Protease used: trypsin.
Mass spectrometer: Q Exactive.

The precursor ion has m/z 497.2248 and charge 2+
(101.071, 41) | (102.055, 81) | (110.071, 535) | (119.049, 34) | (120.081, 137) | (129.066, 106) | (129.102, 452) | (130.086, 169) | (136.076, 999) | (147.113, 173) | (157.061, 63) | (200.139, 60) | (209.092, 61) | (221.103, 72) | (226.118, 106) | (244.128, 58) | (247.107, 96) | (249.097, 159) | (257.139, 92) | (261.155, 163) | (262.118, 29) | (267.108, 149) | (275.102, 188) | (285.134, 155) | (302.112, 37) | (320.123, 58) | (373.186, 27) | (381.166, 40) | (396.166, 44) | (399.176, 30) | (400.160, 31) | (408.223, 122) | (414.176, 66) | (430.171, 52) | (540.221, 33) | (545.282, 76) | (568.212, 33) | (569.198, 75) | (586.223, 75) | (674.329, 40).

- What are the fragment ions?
  147.113 = y1, 261.155 = y2, 408.223 = y3, 545.282 = y4, 674.329 = y5, 157.061 = b1, 320.123 = b2, 586.223 = b4, 129.102 = y1-H2O, 130.086 = y1-NH3, 244.128 = y2-NH3, 302.112 = b2-H2O, 568.212 = b4-H2O, 569.198 = b4-NH3, 129.066 = a1, 249.097 = internal EH-H2O, 257.139 = internal HF-CO, 262.118 = internal FN, 267.108 = internal EH, 285.134 = internal HF, 396.166 = internal EHF-H2O, 399.176 = internal HFN, 414.176 = internal EHF, 430.171 = internal YEH, 101.071 = imm Q, 102.055 = imm E, 110.071 = imm H, 120.081 = imm F, 136.076 = imm Y

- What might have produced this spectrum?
  (+27.99)-QYEHFNK
Confidence in the match: 85%

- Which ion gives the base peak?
  m/z 136.076 is due to imm Y, that is, the immonium ion of tyrosine.